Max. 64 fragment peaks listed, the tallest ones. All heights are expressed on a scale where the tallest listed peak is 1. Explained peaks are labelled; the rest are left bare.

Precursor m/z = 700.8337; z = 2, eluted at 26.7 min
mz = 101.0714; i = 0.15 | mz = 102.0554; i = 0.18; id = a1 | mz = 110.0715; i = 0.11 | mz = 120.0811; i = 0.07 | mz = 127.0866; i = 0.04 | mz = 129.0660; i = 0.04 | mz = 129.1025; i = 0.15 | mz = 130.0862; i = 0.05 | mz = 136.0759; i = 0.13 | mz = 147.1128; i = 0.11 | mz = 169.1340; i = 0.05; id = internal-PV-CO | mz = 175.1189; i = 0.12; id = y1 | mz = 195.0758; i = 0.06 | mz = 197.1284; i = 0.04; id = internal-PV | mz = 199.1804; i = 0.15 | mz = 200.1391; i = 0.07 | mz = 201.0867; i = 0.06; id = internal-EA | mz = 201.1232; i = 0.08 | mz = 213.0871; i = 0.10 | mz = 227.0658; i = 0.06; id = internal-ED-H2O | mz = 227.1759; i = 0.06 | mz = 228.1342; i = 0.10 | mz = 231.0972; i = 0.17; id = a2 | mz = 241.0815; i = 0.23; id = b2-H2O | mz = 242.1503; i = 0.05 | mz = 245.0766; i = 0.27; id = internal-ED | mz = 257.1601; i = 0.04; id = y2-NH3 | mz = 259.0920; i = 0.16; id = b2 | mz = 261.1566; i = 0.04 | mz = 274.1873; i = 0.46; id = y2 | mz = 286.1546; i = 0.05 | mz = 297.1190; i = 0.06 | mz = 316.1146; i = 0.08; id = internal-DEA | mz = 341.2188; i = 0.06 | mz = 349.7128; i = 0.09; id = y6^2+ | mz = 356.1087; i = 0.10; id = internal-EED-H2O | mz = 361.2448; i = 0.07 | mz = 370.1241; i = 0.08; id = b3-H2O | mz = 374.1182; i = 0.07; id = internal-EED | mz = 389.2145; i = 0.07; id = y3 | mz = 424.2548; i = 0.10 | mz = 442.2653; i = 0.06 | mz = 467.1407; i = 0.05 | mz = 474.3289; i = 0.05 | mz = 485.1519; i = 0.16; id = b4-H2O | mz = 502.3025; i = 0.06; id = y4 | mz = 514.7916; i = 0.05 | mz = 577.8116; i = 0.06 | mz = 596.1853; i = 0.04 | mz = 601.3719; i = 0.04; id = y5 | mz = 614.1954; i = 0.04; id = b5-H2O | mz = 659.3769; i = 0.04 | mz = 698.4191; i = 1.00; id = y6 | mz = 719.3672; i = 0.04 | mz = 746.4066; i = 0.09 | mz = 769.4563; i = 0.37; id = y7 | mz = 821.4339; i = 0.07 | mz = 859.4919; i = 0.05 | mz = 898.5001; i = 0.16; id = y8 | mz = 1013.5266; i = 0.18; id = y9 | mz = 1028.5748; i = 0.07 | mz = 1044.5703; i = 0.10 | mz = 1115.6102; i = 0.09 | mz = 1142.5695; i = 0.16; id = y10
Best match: EEEDEAPVLDVR (confident, 99%)
Mods: none; Chemical formula: C58H93N15O25; Theoretical neutral mass: 1399.6467 Da; Intensity explained: 62%; Bonds covered: 10 of 11; Organism: Homo sapiens; Observed mass: 1399.653 Da
Further peaks fit a co-eluting peptide: ILQGQLSEAALQK/2 at m/z 699.90, with 147.1128: y1, 227.1759: b2, 659.3769: y6, 746.4066: y7, 859.4919: y8, 1044.5703: y10

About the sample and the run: Origin (species): Homo sapiens. Experimental condition: run type: fraction series; strain: Hep3B; material: cells; health: hepatocellular carcinoma; method: Q Exactive, data-dependent LC-MS/MS; fraction: fraction 9. Fragmented by HCD.